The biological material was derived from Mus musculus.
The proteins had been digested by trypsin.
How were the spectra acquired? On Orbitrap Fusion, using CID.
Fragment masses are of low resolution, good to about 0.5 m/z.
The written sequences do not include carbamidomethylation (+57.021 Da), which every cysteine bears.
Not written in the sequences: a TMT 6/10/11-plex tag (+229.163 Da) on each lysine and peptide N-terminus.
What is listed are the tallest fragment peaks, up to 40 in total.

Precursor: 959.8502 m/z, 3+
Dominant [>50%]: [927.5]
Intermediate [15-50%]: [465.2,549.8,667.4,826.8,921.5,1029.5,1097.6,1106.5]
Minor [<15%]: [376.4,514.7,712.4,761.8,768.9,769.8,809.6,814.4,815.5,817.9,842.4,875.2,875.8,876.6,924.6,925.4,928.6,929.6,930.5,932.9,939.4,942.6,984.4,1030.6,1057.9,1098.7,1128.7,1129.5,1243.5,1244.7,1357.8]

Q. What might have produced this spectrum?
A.
1) KLGGDVS[Phospho]PTQIDVSQFGSFK: strong, 95%
2) KLGGDVSPT[Phospho]QIDVSQFGSFK: very weak, 5%
Same sequence; the site is what is uncertain.

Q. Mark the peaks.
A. {"376.4": "y1", "465.2": "b5++", "549.8": "b7-H3PO4++", "667.4": "y4", "712.4": "b10-H3PO4++", "761.8": "b10++", "768.9": "b11-H3PO4++", "814.4": "y5", "817.9": "b11++", "826.8": "b12-H3PO4++", "875.8": "b12++ or b13-H3PO4++", "924.6": "y6-H2O", "927.5": "p-H3PO4+++", "942.6": "y6", "1029.5": "y7", "1030.6": "y7 13C", "1106.5": "b16++", "1128.7": "y8", "1129.5": "y8 13C"}